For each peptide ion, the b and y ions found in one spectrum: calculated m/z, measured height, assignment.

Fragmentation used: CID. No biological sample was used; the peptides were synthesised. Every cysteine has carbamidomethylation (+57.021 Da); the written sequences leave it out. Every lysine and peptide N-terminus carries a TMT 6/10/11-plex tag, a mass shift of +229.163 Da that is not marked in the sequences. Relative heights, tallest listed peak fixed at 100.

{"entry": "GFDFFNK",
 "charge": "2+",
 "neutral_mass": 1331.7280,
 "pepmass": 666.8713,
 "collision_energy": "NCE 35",
 "peakList": [[287.192,4,"b1"],[376.276,8,"y1"],[434.260,6,"b2"],[490.319,11,"y2"],[549.287,100,"b3"],[637.387,14,"y3"],[696.355,10,"b4"],[784.456,98,"y4"],[843.424,9,"b5"],[899.482,12,"y5"],[957.467,9,"b6"],[1046.551,5,"y6"]]}

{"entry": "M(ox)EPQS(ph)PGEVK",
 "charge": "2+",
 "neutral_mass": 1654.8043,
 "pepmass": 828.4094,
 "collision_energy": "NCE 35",
 "peakList": [[376.276,12,"y1"],[377.206,5,"b1"],[475.344,12,"y2"],[506.248,18,"b2"],[604.387,4,"y3"],[661.408,2,"y4"],[731.360,4,"b4"],[758.461,100,"y5"],[925.459,2,"y6"],[1052.432,18,"b7"],[1053.518,7,"y7"],[1150.571,17,"y8"],[1181.475,7,"b8"],[1280.543,6,"b9"]]}

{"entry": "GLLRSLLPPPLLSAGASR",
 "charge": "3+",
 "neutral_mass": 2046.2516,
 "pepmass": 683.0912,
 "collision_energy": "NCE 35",
 "peakList": [[231.127,1,"y5++"],[262.151,2,"y2"],[274.643,2,"y6++"],[287.192,3,"b1"],[333.188,1,"y3"],[335.234,18,"b4++"],[378.750,13,"b5++"],[387.727,2,"y8++"],[390.210,7,"y4"],[400.276,5,"b2"],[435.292,32,"b6++"],[436.253,23,"y9++"],[461.247,10,"y5"],[484.780,90,"y10++"],[491.834,97,"b7++"],[513.360,8,"b3"],[533.306,83,"y11++"],[540.361,66,"b8++"],[548.279,29,"y6"],[588.887,41,"b9++"],[589.848,27,"y12++"],[637.413,27,"b10++"],[646.390,5,"y13++"],[661.363,51,"y7"],[669.461,17,"b4"],[693.955,54,"b11++"],[750.497,40,"b12++"],[756.493,6,"b5"],[767.957,5,"y15++"],[774.447,14,"y8"],[794.013,24,"b13++"],[824.499,10,"y16++"],[829.532,10,"b14++"],[858.043,29,"b15++"],[869.577,13,"b6"],[871.500,68,"y9"],[881.041,3,"y17++"],[893.561,22,"b16++"],[937.077,14,"b17++"],[968.552,62,"y10"],[982.661,100,"b7"],[1065.605,72,"y11"],[1079.714,3,"b8"],[1178.689,6,"y12"],[1291.773,3,"y13"],[1378.805,6,"y14"],[1386.903,2,"b11"]]}

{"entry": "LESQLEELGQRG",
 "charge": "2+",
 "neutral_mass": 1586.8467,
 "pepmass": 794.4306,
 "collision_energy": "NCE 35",
 "peakList": [[343.254,25,"b1"],[360.199,1,"y3"],[417.220,10,"y4"],[472.297,45,"b2"],[515.270,1,"y9++"],[530.305,78,"y5"],[559.329,18,"b3"],[659.347,65,"y6"],[687.387,53,"b4"],[756.915,60,"b11++"],[788.390,4,"y7"],[800.472,23,"b5"],[901.474,31,"y8"],[929.514,70,"b6"],[1029.532,12,"y9"],[1058.557,100,"b7"],[1116.564,75,"y10"],[1171.641,34,"b8"],[1228.662,16,"b9"],[1245.607,51,"y11"],[1356.721,6,"b10"]]}